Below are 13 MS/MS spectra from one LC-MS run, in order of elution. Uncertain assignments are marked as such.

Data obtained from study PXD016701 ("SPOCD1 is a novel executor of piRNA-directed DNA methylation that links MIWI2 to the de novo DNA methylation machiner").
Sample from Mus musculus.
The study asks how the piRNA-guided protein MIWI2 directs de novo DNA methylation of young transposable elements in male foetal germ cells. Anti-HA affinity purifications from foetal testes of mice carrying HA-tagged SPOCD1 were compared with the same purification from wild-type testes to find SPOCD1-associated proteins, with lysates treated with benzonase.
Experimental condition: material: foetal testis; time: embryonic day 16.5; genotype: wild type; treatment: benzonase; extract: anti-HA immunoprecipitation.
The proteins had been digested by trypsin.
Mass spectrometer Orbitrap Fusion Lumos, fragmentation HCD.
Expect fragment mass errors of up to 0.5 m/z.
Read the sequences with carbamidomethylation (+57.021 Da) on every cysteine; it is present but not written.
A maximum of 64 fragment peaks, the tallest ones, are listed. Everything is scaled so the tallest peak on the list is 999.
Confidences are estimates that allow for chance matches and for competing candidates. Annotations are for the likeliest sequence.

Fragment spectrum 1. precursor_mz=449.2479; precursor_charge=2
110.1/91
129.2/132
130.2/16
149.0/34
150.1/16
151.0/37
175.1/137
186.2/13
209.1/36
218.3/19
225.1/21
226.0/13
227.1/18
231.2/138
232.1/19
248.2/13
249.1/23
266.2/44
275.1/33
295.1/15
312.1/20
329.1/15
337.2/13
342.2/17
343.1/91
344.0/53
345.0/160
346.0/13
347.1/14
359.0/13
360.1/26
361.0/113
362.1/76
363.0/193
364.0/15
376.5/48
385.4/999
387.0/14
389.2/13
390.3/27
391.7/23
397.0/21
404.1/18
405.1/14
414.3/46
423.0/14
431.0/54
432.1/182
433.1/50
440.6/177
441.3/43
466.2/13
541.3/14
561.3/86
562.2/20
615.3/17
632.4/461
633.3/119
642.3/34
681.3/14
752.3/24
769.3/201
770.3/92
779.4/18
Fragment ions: [(175.1, "y_1 +R"), (432.1, "y_3 +KE"), (561.3, "y_4 +E"), (632.4, "y_5 +A"), (769.3, "y_6 +H"), (385.4, "y_6^2+"), (266.2, "b_2 +KH"), (414.3, "y_3-18"), (752.3, "y_6-17"), (249.1, "b_2-17"), (110.1, "immonium H"), (433.1, "y_3 isotope"), (562.2, "y_4 isotope"), (633.3, "y_5 isotope"), (770.3, "y_6 isotope")]
Possible identities:
* KHAEKER 98%

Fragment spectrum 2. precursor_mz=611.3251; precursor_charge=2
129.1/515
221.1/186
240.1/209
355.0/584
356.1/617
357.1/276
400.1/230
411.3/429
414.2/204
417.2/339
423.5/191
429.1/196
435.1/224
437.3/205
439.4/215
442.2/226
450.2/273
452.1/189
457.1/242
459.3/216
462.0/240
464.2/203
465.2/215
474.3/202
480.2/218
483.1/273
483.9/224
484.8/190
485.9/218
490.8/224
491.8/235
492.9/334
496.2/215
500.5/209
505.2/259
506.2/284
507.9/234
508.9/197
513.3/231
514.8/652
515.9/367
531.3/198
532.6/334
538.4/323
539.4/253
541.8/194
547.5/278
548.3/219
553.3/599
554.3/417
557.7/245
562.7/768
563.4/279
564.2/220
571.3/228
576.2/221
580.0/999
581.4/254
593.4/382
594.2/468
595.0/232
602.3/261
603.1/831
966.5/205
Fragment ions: [(547.5, "y_10^2+"), (129.1, "y_1-18"), (240.1, "b_2-17"), (414.2, "b_4-17"), (538.4, "b_10^2+ or y_10-18^2+")]
Possible identities:
* KQSSTADTQKK 75%

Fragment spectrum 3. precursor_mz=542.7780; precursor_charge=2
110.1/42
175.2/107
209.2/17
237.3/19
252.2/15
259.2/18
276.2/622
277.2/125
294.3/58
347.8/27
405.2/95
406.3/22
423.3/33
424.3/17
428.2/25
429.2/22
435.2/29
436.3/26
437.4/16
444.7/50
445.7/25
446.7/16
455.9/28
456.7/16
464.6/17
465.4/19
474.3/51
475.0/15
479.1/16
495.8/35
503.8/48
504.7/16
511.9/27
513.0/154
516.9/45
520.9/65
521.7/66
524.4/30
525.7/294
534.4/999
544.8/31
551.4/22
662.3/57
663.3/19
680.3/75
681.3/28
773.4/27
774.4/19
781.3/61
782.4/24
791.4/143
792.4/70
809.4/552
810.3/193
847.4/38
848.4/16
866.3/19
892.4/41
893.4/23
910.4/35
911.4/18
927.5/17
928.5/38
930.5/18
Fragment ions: [(175.2, "y_1 +R"), (276.2, "y_2 +T"), (474.3, "y_7^2+"), (294.3, "b_2 +HR"), (423.3, "b_3 +E"), (551.4, "b_4 +K"), (680.3, "b_5 +E"), (809.4, "b_6 +E"), (910.4, "b_7 +T"), (773.4, "y_6-18"), (892.4, "b_7-18"), (405.2, "y_3 or b_3-18"), (791.4, "y_6 or b_6-18"), (681.3, "b_5 isotope"), (810.3, "b_6 isotope"), (911.4, "b_7 isotope")]
Possible identities:
* HREKEETR 99%

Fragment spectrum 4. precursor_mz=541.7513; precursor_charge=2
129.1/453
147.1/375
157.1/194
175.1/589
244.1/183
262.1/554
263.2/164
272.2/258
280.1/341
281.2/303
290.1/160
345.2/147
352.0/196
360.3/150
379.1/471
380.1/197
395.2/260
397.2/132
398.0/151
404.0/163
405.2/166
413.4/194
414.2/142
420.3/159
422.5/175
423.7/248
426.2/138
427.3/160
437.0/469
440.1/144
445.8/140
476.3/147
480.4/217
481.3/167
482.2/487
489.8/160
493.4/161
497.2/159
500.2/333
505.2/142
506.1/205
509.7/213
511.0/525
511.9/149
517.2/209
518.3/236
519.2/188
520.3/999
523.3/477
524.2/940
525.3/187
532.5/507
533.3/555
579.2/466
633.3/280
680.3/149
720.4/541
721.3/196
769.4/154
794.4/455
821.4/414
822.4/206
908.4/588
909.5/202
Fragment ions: [(405.2, "y_3 +TER"), (518.3, "y_4 +I"), (633.3, "y_5 +D"), (720.4, "y_6 +S"), (821.4, "y_7 +T"), (908.4, "y_8 +S"), (262.1, "b_3 +SSS"), (244.1, "b_3-18"), (147.1, "a_2"), (157.1, "b_2-18 or y_1-18"), (175.1, "y_1 or b_2"), (532.5, "precursor-18^2+"), (721.3, "y_6 isotope"), (822.4, "y_7 isotope"), (909.5, "y_8 isotope")]
Possible identities:
* SSSTSDITER 99%

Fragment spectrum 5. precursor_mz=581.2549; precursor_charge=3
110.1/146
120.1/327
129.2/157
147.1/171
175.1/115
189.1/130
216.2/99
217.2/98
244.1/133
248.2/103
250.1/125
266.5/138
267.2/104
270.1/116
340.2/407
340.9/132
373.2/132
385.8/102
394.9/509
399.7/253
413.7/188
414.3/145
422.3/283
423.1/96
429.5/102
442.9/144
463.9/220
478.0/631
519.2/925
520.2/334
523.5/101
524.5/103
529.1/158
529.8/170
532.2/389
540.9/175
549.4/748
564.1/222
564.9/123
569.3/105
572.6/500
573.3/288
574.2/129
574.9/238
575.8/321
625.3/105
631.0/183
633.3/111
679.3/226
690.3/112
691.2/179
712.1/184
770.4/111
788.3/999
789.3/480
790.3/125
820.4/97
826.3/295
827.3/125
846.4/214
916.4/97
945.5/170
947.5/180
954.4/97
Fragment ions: [(175.1, "y_1 +R"), (519.2, "y_4 +PCS"), (691.2, "y_6 +GD"), (788.3, "y_7 +P"), (394.9, "y_7^2+"), (916.4, "y_8 +Q"), (679.3, "b_5"), (340.2, "b_5^2+"), (826.3, "b_6 +F"), (413.7, "b_6^2+"), (954.4, "b_7 +Q"), (478.0, "b_7^2+"), (244.1, "y_2-18"), (532.2, "b_4 or y_9^2+"), (110.1, "immonium H"), (120.1, "immonium F"), (520.2, "y_4 isotope"), (789.3, "y_7 isotope"), (827.3, "b_6 isotope")]
Possible identities:
* HQEHFFQPGDPCSR 99%

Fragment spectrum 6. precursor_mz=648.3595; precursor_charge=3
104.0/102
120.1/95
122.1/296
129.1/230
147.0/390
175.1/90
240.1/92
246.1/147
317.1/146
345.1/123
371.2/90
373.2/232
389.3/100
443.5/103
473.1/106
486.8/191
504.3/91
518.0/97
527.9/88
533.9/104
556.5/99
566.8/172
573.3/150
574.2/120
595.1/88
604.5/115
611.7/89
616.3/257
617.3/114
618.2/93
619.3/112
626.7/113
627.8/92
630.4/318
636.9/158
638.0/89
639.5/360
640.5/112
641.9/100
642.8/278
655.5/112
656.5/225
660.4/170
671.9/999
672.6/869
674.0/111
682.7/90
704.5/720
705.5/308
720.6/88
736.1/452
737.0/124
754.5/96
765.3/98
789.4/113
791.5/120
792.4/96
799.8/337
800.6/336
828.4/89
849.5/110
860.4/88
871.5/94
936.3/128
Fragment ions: [(175.1, "y_1 +R"), (246.1, "y_2 +A"), (473.1, "y_4 +VK"), (504.3, "y_8^2+"), (789.4, "b_7"), (936.3, "b_8 +F"), (736.1, "b_12^2+"), (849.5, "b_14^2+ +VK"), (619.3, "y_5-17"), (120.1, "immonium F")]
Possible identities:
* NFPLVAFFTNRYVKAR 65%

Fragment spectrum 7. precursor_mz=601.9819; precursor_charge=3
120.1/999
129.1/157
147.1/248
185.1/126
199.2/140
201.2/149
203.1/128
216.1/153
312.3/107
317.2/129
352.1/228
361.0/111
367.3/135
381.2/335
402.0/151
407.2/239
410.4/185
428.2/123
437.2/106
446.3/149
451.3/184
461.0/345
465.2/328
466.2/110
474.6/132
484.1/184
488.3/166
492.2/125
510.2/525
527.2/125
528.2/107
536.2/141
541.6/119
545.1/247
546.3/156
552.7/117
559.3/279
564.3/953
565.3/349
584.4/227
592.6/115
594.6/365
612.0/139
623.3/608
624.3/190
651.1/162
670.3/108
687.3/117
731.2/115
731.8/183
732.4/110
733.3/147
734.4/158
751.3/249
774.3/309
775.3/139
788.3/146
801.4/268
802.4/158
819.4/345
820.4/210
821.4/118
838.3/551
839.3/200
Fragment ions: [(147.1, "y_1 +K"), (381.2, "y_3 +SM(+15.99)"), (510.2, "y_4 +E"), (623.3, "y_5 +L"), (312.3, "y_5^2+"), (751.3, "y_6 +Q"), (838.3, "y_7 +S"), (670.3, "y_12^2+"), (352.1, "b_3 +ITH"), (465.2, "b_4 +L"), (564.3, "b_5 +V"), (819.4, "b_8 +PGT"), (410.4, "b_8^2+"), (527.2, "b_10^2+ +FS"), (129.1, "y_1-18"), (733.3, "y_6-18"), (801.4, "b_8-18"), (120.1, "immonium F"), (466.2, "b_4 isotope"), (565.3, "b_5 isotope"), (624.3, "y_5 isotope"), (802.4, "b_8-18 isotope"), (820.4, "b_8 isotope"), (839.3, "y_7 isotope")]
Possible identities:
* ITHLVPGTFSQLESM(+15.99)K 99%

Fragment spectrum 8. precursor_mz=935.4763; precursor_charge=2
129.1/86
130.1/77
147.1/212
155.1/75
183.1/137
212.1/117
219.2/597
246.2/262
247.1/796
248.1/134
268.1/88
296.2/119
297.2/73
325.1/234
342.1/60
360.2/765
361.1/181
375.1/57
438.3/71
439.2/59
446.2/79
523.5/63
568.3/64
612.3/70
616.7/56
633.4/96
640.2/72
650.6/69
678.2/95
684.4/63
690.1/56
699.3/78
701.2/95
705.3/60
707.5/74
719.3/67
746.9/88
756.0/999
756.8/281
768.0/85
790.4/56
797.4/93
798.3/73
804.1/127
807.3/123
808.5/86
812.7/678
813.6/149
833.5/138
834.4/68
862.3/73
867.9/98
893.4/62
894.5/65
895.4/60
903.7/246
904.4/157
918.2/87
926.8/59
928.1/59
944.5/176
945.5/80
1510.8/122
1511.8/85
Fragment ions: [(147.1, "y_1 +K"), (246.2, "y_2 +V"), (375.1, "y_3 +E"), (446.2, "y_4 +A"), (807.3, "y_7 +ETM"), (944.5, "y_8 +H"), (650.6, "y_11^2+ +LLE"), (707.5, "y_12^2+ +N"), (1510.8, "y_13 +P"), (756.0, "y_13^2+"), (812.7, "y_14^2+ +L"), (247.1, "b_2 +M(+15.99)V"), (360.2, "b_3 +L"), (684.4, "b_6 +PNL"), (797.4, "b_7 +L"), (129.1, "y_1-18"), (790.4, "y_7-17"), (746.9, "y_13-18^2+"), (342.1, "b_3-18"), (219.2, "a_2"), (361.1, "b_3 isotope"), (945.5, "y_8 isotope"), (1511.8, "y_13 isotope")]
Possible identities:
* M(+15.99)VLPNLLEHETMAEVK 99%

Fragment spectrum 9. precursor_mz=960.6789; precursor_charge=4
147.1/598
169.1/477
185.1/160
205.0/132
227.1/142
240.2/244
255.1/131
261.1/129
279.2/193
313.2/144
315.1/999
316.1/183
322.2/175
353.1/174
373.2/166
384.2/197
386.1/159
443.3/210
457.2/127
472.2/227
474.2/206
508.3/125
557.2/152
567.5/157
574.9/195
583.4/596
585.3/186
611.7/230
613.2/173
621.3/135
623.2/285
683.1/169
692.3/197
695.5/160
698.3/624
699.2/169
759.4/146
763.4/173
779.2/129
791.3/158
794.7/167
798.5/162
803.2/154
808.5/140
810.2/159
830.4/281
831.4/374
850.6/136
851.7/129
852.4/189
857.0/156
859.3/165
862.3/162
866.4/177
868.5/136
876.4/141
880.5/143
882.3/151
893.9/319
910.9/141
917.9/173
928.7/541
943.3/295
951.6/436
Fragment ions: [(147.1, "y_1 +K"), (474.2, "y_4 +AQQ"), (621.3, "y_5 +M(+15.99)"), (692.3, "y_6 +A"), (779.2, "y_7 +S"), (866.4, "y_8 +S"), (583.4, "y_11^2+ +PSD"), (373.2, "b_4"), (472.2, "b_5 +V"), (585.3, "b_6 +I"), (698.3, "b_7 +L"), (457.2, "y_4-17"), (699.2, "b_7 isotope")]
Possible identities:
* VDTGVILEEGELKDDGEDSEMQVDAPSDSSAM(+15.99)AQQK 90%

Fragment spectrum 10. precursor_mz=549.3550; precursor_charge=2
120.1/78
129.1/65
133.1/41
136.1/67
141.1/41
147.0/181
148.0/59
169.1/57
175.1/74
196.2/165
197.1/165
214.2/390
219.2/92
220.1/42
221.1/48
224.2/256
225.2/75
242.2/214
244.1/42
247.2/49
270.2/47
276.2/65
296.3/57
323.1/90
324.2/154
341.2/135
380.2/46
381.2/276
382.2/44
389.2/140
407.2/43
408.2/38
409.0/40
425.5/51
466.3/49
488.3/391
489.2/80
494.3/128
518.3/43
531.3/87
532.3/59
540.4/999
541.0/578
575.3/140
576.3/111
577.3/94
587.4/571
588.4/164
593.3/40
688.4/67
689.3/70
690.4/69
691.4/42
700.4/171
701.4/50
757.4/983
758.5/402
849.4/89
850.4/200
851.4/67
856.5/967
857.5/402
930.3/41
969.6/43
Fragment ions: [(175.1, "y_1 +R"), (276.2, "y_2 +T"), (389.2, "y_3 +L"), (488.3, "y_4 +V"), (587.4, "y_5 +V"), (700.4, "y_6 +L"), (757.4, "y_7 +G"), (856.5, "y_8 +V"), (969.6, "y_9 +L"), (242.2, "b_2 +QL"), (341.2, "b_3 +V"), (224.2, "b_2-18"), (323.1, "b_3-18"), (324.2, "b_3-17"), (380.2, "b_4-18"), (381.2, "b_4-17"), (494.3, "b_5-17"), (593.3, "b_6-17"), (214.2, "a_2"), (540.4, "precursor-18^2+"), (382.2, "b_4-17 isotope"), (489.2, "y_4 isotope"), (588.4, "y_5 isotope"), (701.4, "y_6 isotope"), (758.5, "y_7 isotope"), (857.5, "y_8 isotope")]
Possible identities:
* QLVGLVVLTR 99%

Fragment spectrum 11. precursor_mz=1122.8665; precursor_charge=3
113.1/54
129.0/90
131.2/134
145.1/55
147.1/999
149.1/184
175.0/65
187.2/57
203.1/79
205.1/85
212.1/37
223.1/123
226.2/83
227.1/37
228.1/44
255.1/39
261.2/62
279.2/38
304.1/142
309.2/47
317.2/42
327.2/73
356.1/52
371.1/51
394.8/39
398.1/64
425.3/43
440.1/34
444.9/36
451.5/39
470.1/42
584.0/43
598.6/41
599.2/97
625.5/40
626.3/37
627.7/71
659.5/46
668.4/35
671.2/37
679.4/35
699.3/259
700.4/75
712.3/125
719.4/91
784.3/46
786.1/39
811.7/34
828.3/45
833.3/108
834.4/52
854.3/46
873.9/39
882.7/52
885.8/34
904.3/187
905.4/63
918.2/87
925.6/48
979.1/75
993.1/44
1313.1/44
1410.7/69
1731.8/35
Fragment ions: [(175.0, "y_1 +R"), (304.1, "y_2 +E"), (719.4, "y_6"), (833.3, "y_7 +N"), (904.3, "y_8 +A"), (1731.8, "y_16"), (979.1, "y_18^2+ +PQ"), (228.1, "b_2 +AR"), (699.3, "b_6"), (700.4, "b_6 isotope"), (834.4, "y_7 isotope"), (905.4, "y_8 isotope")]
Possible identities:
* ARPCTIPENEEIPQTALNSVLEANGNEDER 90%

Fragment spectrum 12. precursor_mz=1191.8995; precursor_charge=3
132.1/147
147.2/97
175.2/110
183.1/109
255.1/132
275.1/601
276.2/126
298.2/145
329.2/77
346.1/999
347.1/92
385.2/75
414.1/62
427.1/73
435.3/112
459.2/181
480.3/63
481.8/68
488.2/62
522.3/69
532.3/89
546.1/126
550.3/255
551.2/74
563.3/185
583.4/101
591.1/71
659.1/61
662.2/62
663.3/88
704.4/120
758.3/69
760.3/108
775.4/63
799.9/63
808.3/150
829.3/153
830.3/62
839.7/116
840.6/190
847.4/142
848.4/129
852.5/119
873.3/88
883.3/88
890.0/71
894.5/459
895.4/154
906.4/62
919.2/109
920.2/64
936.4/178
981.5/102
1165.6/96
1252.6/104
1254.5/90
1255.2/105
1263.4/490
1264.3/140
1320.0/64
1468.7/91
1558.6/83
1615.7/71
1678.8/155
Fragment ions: [(175.2, "y_1 +R"), (276.2, "y_2 +T"), (563.3, "y_5 +STV"), (894.5, "y_8 +PAY"), (981.5, "y_9 +S"), (1165.6, "y_11 +PS"), (583.4, "y_11^2+"), (1252.6, "y_12 +S"), (1468.7, "y_14 +SE"), (1678.8, "y_16 +PI"), (883.3, "y_17^2+ +S"), (1263.4, "y_24^2+"), (1320.0, "y_25^2+ +I"), (1558.6, "y_29^2+"), (275.1, "b_2 +NC"), (346.1, "b_3 +A"), (459.2, "b_4 +L"), (546.1, "b_5 +S"), (808.3, "b_7 +M(+15.99)D"), (936.4, "b_8 +Q"), (799.9, "b_14^2+"), (329.2, "b_3-17"), (919.2, "b_8-17"), (895.4, "y_8 isotope"), (920.2, "b_8-17 isotope")]
Possible identities:
* NCALSM(+15.99)DQIPDLHSPLSPISESPSSPAYSTVTR 99%

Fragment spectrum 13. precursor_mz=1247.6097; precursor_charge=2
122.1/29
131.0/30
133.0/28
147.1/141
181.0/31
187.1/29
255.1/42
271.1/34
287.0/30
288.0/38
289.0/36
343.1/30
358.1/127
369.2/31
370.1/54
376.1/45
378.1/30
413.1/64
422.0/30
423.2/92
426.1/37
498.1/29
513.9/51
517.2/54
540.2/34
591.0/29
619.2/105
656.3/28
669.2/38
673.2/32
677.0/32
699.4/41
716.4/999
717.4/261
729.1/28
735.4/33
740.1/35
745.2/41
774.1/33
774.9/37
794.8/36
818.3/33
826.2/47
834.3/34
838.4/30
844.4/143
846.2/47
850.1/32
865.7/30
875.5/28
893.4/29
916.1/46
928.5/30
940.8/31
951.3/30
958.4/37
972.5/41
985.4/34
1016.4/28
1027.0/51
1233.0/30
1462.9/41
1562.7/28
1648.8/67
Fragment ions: [(423.2, "y_3 +TFR"), (619.2, "y_5 +PV"), (716.4, "y_6 +P"), (844.4, "y_7 +Q"), (1648.8, "y_14"), (846.2, "b_7"), (699.4, "y_6-17"), (343.1, "b_3-18"), (818.3, "a_7"), (717.4, "y_6 isotope")]
Possible identities:
* LSCQPM(+15.99)LSVDDFQLQPPVTFR 90%